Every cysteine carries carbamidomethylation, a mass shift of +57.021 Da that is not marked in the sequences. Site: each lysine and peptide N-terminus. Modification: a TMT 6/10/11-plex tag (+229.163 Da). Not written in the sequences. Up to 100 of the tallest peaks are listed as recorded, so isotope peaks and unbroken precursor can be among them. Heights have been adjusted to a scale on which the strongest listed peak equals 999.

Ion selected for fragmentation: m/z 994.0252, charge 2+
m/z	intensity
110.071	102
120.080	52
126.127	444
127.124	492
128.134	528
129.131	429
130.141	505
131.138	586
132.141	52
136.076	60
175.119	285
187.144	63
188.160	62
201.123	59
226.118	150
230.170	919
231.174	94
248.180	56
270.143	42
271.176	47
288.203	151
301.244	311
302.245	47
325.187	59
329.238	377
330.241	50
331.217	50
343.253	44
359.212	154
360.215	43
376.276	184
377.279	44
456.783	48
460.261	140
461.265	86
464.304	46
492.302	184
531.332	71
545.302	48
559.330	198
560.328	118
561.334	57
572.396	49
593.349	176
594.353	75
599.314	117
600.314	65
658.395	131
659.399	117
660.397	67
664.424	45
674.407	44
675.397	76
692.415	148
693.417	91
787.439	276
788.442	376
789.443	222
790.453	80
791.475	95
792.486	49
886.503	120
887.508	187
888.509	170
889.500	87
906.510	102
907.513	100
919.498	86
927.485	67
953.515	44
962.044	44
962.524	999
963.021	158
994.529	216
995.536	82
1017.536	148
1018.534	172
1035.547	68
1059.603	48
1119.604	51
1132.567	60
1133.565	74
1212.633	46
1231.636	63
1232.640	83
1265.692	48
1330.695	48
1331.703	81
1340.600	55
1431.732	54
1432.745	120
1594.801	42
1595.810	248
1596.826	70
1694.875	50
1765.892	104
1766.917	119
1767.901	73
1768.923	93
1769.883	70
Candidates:
* VYTVVDEM(ox)FLAGEIR: very strong
Mods: oxidation on M8
Elemental formula: C87[13C]4H144N19[15N]O27S
Theoretical neutral mass: 1986.0335 Da
Precursor error: +1.2 ppm
Matched intensity: 54%
Bond coverage: 11 of 14
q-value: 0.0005
Measured neutral mass: 1986.036 Da
Fragment matches: 175.119 (y1) | 288.203 (y2) | 545.302 (y5) | 658.395 (y6) | 329.238 (b1) | 492.302 (b2) | 593.349 (b3) | 692.415 (b4) | 791.475 (b5) | 906.510 (b6) | 1035.547 (b7) | 271.176 (y2-NH3) | 787.439 (y7-H2O) | 1132.567 (y10-CH4SO) | 1231.636 (y11-CH4SO) | 1330.695 (y12-CH4SO) | 1594.801 (y14-CH4SO) | 674.407 (b4-H2O) | 1017.536 (b7-H2O) | 301.244 (a1) | 464.304 (a2) | 664.424 (a4) | 120.080 (imm. F) | 136.076 (imm. Y) | 230.170 (tag ion) | 126.127 (reporter) | 127.124 (reporter) | 128.134 (reporter) | 129.131 (reporter) | 130.141 (reporter) | 131.138 (reporter) | 132.141 (reporter isotope) | 231.174 (tag ion isotope) | 302.245 (a1 isotope) | 330.241 (b1 isotope) | 594.353 (b3 isotope) | 693.417 (b4 isotope) | 792.486 (b5 isotope) | 907.513 (b6 isotope) | 1018.534 (b7-H2O isotope) | 1133.565 (y10-CH4SO isotope) | 1232.640 (y11-CH4SO isotope)

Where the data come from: Species listed for the study: Homo sapiens and Mus musculus. The study identifies ubiquitination substrates of the E3 ligase TRIM2 with ubiquitin-specific proximity labelling and TMT proteomics in transfected HEK293-T cells, maps TMEM106B ubiquitination sites and interactors, and profiles the full proteome of wild type versus TRIM2/TRIM3 double knockout mouse stem cell-derived neurons. Sample conditions: method: TMT isobaric labelling, high pH reversed-phase fractionation, nanoLC-MS/MS DDA; fraction: fraction 11. The protein sample was treated with trypsin for digestion. Note that fragmentation was by HCD.